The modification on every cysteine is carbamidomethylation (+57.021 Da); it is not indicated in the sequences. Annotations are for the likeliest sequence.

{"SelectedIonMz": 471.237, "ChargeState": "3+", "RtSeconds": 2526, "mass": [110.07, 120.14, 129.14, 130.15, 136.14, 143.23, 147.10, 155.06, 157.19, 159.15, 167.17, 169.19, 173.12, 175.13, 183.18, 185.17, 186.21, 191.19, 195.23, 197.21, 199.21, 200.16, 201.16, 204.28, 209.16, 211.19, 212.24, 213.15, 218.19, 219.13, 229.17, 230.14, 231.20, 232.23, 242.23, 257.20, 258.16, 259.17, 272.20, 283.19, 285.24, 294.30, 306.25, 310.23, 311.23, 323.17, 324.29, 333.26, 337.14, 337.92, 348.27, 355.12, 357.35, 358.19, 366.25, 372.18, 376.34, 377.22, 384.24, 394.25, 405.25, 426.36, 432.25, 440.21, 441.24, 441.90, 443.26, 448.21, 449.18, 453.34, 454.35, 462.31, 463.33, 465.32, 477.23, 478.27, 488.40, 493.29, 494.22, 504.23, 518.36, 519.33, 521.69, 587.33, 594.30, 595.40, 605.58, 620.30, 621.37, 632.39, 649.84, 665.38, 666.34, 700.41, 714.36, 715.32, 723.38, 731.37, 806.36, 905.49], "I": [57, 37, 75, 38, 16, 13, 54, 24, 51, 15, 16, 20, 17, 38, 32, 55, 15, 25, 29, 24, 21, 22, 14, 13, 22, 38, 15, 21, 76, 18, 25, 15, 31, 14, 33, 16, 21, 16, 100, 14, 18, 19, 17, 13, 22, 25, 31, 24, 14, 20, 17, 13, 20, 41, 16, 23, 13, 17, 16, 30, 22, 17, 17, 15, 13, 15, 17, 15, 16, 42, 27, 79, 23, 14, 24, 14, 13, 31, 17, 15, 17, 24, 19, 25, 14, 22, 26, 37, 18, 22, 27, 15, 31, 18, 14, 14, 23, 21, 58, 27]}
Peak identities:
- 147.10: y1+ +K
- 218.19: y2+ +A
- 333.26: y3+ +D
- 462.31: y4+ +E
- 519.33: y5+ +G
- 620.30: y6+ +T
- 806.36: y7+ +W
- 905.49: y8+ +V
- 453.34: y8++
- 521.69: y9++ +H
- 649.84: y12++ +AQG
- 185.17: b2+ +IA
- 129.14: y1-H2O+
- 200.16: y2-H2O+
- 157.19: a2+
- 285.24: a3+
- 167.17: b2-H2O+ or y3++
- 110.07: Imm-H
- 159.15: Imm-W
- 463.33: y4+ isotope
- 621.37: y6+ isotope
ID: IAQGHVWTGEDAK (0.99)
Formula: C62H94N18O20
Bonds covered: 11 of 12
Neutral mass: 1410.689 Da

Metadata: The sample: organism: Salmonella enterica serovar Typhimurium; material: cells; medium: M9CA medium with glucose. Protease for the digest: trypsin. The instrument used was Orbitrap Fusion Lumos. Fragment m/z values are accurate only to about 0.5.